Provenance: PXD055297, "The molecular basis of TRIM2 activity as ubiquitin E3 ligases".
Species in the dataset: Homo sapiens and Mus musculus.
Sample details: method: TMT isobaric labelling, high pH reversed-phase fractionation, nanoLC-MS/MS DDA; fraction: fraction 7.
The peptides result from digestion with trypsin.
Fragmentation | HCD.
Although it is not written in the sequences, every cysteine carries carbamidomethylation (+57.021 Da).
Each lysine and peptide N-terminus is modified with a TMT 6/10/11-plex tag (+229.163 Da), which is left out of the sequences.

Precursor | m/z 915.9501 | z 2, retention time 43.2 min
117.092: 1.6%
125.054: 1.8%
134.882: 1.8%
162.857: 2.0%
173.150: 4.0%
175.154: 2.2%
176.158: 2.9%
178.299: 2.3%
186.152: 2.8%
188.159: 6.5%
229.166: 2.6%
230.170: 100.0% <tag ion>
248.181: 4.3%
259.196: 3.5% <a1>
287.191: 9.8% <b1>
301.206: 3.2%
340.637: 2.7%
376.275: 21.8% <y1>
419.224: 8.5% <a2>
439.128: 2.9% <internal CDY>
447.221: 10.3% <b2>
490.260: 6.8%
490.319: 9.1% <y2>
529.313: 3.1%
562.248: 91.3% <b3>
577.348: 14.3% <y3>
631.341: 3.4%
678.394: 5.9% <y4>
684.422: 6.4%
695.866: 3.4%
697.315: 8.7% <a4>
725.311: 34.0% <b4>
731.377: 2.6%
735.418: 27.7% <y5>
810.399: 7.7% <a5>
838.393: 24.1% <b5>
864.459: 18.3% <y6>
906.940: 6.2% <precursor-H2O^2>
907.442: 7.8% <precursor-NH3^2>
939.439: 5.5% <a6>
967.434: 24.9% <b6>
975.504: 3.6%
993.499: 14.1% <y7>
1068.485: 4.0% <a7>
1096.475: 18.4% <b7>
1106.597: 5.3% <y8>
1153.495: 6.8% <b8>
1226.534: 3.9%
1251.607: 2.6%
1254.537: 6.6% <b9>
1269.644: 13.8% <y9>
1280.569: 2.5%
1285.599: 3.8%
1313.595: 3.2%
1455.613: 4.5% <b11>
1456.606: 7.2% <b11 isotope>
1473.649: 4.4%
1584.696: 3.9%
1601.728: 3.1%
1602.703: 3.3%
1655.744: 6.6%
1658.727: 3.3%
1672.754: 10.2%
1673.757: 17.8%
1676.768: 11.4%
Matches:
1. GCDYLEEGTSNK - 99%
PTMs: only the fixed ones
Calculated mass: 1829.8871 Da
Precursor error: -0.8 ppm
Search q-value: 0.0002
Protein match: Sentrin-specific protease 7 (Senp7, Q8BUH8)
Protein's organism: Mus musculus
Residues the ladder does not order: none